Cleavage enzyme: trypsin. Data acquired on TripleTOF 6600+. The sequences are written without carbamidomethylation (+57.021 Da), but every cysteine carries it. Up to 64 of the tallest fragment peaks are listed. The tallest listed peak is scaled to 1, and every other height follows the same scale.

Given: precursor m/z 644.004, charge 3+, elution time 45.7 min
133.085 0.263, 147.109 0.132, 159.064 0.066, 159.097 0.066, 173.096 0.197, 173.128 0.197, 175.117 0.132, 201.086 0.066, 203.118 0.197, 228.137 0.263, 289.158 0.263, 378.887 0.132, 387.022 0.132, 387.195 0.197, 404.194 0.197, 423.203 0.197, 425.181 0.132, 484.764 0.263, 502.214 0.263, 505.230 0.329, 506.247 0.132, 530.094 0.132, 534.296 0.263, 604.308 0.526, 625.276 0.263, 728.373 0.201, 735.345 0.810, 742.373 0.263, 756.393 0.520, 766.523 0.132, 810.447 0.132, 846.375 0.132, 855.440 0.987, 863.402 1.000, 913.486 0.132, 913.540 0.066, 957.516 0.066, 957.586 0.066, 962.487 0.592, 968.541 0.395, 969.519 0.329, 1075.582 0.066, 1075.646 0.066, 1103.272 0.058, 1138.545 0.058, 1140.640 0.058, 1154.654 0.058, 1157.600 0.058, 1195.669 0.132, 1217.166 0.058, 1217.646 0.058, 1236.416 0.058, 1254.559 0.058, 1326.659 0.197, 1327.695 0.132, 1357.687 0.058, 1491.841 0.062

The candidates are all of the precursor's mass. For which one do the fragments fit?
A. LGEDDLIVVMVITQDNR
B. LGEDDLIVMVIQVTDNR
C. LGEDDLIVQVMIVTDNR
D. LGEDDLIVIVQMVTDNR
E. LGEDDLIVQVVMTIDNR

(D)

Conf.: firm
Annotation:
- 175.117: y1+
- 289.158: y2+
- 404.194: y3+
- 423.203: y7-H2O++
- 505.230: y4+
- 604.308: y5+
- 625.276: b6-H2O+
- 735.345: y6+
- 846.375: y7-NH3+
- 855.440: b8+
- 863.402: y7+
- 962.487: y8+
- 968.541: b9+
- 1157.600: y10-NH3+
- 1195.669: b11+